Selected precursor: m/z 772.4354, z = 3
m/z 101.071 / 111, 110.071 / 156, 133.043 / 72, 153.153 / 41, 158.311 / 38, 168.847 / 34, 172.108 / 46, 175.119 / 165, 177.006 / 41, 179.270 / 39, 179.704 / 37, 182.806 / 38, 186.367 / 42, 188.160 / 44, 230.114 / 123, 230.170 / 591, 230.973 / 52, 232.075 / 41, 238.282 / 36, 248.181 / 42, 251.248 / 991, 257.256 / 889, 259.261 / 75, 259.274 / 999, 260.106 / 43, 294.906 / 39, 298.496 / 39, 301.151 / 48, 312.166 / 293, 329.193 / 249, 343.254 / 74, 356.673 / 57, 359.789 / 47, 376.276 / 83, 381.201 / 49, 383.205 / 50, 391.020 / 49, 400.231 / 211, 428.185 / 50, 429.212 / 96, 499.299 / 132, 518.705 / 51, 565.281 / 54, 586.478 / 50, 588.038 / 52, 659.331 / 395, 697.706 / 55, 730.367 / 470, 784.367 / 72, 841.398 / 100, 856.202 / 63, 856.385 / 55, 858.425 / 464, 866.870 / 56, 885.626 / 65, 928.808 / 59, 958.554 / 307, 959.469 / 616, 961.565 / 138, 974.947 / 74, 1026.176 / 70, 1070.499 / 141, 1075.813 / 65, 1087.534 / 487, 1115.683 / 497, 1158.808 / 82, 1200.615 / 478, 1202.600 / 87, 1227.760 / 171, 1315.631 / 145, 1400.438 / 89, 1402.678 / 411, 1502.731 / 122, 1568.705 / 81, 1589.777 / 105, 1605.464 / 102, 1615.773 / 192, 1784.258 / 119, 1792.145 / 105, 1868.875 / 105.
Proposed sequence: [+229.1629]-LK[+229.1629]NVSDLQTQAC[+57.0215]VAPGR
Chance of being right: 99%
Molecular formula: C93[13C]8H173N27[15N]2O30S
Monoisotopic mass: 2314.2833 Da
Explained intensity: 51%
Backbone bonds with an ion: 14 of 16
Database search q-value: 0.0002
From protein: Arsenite methyltransferase (MGAL_10B025177, A0A8B6F131)
Residues: 22-38
Precursor neutral mass: 2314.284 Da
Order not fixed by the main ion series: N3-V4, P15-G16
Annotated peaks:
101.071  immonium Q
133.043  immonium C(cam)
175.119  y1+
230.114  int. QT
230.170  cleaved tag
232.075  int. AC[+57.0215]
260.106  int. C[+57.0215]V
301.151  int. NVS
312.166  y3-NH3+
329.193  y3+
343.254  b1+
383.205  y4-NH3+
400.231  y4+
429.212  int. QTQA
499.299  y5+
659.331  y6+
730.367  y7+
841.398  y8-NH3+
858.425  y8+
959.469  y9+
1070.499  y10-NH3+
1087.534  y10+
1115.683  b6+
1200.615  y11+
1315.631  y12+
1402.678  y13+
1615.773  y15+

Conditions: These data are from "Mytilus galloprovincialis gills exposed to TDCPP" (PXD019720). Sample source (organism): Mytilus galloprovincialis. Sample conditions: run type: fraction series; material: gills; mixed conditions: control, solvent control (acetone) and TDCPP 10 µg/L at 7 and 28 days; extract: high pH reversed-phase peptide fraction; fraction: fraction 7. enzyme=trypsin. Acquisition instrument: LTQ Orbitrap Elite.